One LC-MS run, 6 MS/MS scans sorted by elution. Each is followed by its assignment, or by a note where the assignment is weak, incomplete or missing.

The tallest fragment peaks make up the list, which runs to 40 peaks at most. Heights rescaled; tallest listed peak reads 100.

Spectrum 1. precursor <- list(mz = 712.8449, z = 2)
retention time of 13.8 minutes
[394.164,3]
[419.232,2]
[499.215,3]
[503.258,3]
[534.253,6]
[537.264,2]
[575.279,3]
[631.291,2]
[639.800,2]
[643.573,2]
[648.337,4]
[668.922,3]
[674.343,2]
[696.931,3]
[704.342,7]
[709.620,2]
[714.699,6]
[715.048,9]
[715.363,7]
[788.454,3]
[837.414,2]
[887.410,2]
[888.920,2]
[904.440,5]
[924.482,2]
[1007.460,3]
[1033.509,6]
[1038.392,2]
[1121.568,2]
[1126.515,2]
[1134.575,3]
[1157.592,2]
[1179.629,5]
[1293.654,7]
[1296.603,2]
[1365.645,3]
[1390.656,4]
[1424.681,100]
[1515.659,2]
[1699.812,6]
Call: MNFKQELN[Deamidated]GNTK (50%)
Explained peaks: 419.232 is y4, 534.253 is y5, 631.291 is b5-H2O, 639.800 is b11 2+, 704.342 is precursor-NH3 2+, 887.410 is y8-NH3, 904.440 is y8, 1179.629 is y10, 1293.654 is y11

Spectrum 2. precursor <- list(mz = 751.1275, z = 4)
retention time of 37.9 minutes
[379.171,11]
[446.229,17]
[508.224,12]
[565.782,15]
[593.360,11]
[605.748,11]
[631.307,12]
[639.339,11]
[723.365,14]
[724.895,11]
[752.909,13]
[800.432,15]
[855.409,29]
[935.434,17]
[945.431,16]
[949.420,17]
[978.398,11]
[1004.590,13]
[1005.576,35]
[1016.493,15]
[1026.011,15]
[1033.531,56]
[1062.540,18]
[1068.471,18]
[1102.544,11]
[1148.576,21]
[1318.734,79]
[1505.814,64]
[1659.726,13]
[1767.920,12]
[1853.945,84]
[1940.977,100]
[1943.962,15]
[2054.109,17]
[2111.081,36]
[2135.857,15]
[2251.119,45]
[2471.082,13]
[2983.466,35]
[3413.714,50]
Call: KHYLMW[Dioxidation]GLSSDFWGEKPNLSYIIGK (30%); KHYLM[Dioxidation]WGLSSDFWGEKPNLSYIIGK (5%)
Localization is not certain.
Explained peaks, assuming the first: 565.782 is b9-H2O 2+, 593.360 is y5, 752.909 is y13 2+, 935.434 is b15 2+, 1004.590 is y9, 1148.576 is b9, 1318.734 is y12, 1853.945 is y16, 1940.977 is y17, 2111.081 is y19

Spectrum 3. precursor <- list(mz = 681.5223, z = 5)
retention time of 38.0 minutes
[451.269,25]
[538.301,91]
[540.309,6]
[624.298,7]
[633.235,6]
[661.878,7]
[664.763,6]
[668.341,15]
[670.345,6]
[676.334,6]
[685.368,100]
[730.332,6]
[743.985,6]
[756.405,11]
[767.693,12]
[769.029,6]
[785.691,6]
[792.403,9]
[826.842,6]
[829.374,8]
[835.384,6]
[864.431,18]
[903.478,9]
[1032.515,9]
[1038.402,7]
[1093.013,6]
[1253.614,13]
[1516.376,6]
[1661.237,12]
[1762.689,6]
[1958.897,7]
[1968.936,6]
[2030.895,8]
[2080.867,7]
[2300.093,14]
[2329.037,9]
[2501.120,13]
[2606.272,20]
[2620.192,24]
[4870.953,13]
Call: TDTSHHDQDHPTFN[Deamidated]KITPNLAEFAFSLYR (35%); TDTSHHDQDHPTFNKITPN[Deamidated]LAEFAFSLYR (30%); TDTSHHDQ[Deamidated]DHPTFNKITPNLAEFAFSLYR (10%); TDTSHHDQDHPTFNKITPNLAEFAFSLYR as its M+1 isotope (5%)
Explained peaks, assuming the first: 451.269 is y3, 538.301 is y4, 668.341 is y5-NH3, 685.368 is y5, 756.405 is y6, 767.693 is b20 3+, 903.478 is y7, 1032.515 is y8, 2501.120 is b22

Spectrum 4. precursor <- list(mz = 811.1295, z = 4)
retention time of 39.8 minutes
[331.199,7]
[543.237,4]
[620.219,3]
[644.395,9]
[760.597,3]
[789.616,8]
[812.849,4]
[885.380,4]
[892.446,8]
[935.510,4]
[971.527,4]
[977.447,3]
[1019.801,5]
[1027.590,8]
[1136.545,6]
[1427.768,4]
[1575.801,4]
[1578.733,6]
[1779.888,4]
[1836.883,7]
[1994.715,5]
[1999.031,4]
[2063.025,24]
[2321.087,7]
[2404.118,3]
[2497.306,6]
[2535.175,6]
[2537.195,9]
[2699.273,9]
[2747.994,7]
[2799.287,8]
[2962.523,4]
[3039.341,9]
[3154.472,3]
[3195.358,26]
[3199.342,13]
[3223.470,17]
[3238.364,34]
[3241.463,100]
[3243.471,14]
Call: SPQETYDVYC[Carbamidomethyl]YVDH[Carbamidomethyl]LDGDVFHLTVPSK (20%); SPQETYDVYC[Carbamidomethyl]YVD[Carbamidomethyl]HLDGDVFHLTVPSK (10%); SPQETYD[Carbamidomethyl]VYC[Carbamidomethyl]YVDHLDGDVFHLTVPSK (5%)
Localization is not certain.
Explained peaks, assuming the first: 331.199 is y3, 543.237 is b5, 644.395 is y6, 1019.801 is y25 3+, 1027.590 is y9, 1427.768 is y13, 1999.031 is y17, 2404.118 is y20-NH3, 2699.273 is y22, 3039.341 is y25-H2O, 3154.472 is y26

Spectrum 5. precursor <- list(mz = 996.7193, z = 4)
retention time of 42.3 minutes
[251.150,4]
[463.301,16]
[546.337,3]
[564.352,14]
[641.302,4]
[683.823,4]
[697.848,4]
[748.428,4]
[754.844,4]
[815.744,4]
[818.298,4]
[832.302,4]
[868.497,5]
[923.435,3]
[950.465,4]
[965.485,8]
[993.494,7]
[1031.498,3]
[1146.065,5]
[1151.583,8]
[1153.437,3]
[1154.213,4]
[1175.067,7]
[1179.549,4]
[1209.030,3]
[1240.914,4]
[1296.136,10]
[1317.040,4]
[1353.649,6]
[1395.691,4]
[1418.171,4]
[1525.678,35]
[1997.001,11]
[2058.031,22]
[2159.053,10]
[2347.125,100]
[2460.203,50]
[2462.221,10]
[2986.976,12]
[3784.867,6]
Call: HLIVTPSGC[Carbamidomethyl]GEQNMIGMTPTVIAVHYLDETEQWEK (90%)
Explained peaks: 251.150 is b2, 463.301 is b4, 546.337 is b5-H2O, 564.352 is b5, 748.428 is b7, 965.485 is b9, 1296.136 is y22 2+, 1395.691 is b26-NH3 2+, 2058.031 is y17, 2159.053 is y18, 2347.125 is y20, 2460.203 is y21

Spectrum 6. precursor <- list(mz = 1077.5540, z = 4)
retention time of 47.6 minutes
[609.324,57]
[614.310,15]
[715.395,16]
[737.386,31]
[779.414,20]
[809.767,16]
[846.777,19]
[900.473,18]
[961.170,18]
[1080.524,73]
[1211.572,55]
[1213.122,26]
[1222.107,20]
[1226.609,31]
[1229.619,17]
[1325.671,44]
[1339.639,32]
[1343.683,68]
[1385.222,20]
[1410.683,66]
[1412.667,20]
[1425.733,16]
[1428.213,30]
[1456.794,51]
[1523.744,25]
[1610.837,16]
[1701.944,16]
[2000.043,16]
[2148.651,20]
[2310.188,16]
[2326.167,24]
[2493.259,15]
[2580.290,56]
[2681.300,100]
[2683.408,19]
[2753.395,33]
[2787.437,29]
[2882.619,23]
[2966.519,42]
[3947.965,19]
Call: FDPAKLDQIESVITATSANT[Dehydrated]QLVLETLAQM[Oxidation]DDLQDFLSK (10%); FDPAKLDQIESVITAT[Dehydrated]SANTQLVLETLAQM[Oxidation]DDLQDFLSK (10%); FDPAKLDQIESVITATS[Dehydrated]ANTQLVLETLAQM[Oxidation]DDLQDFLSK (5%)
Localization is not certain.
Explained peaks, assuming the first: 609.324 is y5, 614.310 is b11-NH3 2+, 737.386 is y6, 779.414 is b14 2+, 900.473 is b17-NH3 2+, 1080.524 is y9, 1213.122 is b23 2+, 1226.609 is b11-H2O, 1325.671 is b12-H2O, 1343.683 is b12, 1456.794 is b13, 1523.744 is y28-NH3 2+, 1610.837 is b15-H2O, 2326.167 is b22, 3947.965 is y36

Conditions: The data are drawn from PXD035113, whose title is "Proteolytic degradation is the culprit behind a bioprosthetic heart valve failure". Biological source: Homo sapiens. Protease: trypsin. The instrument used was maXis.